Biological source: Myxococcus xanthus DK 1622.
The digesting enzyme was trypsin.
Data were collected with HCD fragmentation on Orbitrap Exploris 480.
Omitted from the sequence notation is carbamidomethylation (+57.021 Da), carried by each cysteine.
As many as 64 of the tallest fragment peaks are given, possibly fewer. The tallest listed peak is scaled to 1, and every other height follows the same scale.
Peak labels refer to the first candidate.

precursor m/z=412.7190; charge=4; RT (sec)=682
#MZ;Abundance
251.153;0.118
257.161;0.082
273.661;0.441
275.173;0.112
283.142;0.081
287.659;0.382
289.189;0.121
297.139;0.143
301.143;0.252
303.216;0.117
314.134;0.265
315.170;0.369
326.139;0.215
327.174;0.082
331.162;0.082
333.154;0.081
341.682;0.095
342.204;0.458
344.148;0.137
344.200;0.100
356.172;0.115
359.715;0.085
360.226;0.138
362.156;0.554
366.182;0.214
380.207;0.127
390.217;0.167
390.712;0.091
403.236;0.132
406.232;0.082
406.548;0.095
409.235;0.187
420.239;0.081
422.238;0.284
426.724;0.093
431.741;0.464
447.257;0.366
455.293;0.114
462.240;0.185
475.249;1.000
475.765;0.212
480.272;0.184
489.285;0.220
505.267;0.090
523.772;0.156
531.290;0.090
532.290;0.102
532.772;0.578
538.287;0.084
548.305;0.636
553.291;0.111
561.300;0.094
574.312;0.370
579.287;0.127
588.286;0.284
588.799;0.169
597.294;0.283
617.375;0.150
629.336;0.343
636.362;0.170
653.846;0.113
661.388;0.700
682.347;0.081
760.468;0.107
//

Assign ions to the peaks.
- y2+ +RK, 303.22
- y4+ +AD, 489.29
- y5+ +K, 617.38
- y6++ +T, 359.72
- y7++ +S, 403.24
- y8++ +G, 431.74
- y9++ +S, 475.25
- y10++ +D, 532.77
- y11++ +E, 597.29
- y12++ +I, 653.85
- b3+ +LEV, 342.20
- b4+ +I, 455.29
- y10-H2O++, 523.77
- y11-H2O++, 588.29
- internal KAD, 315.17

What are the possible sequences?
LEVIEDSGSTKADRK
Est. probability: 0.99
Likely interfering peptide: HSHLVLTSAAAK [z=3] - y3+ 289.19, y4+ 360.23, b3+ 362.16, y5+ 447.26, y6+ 548.31, b5+ 574.31, y7+ 661.39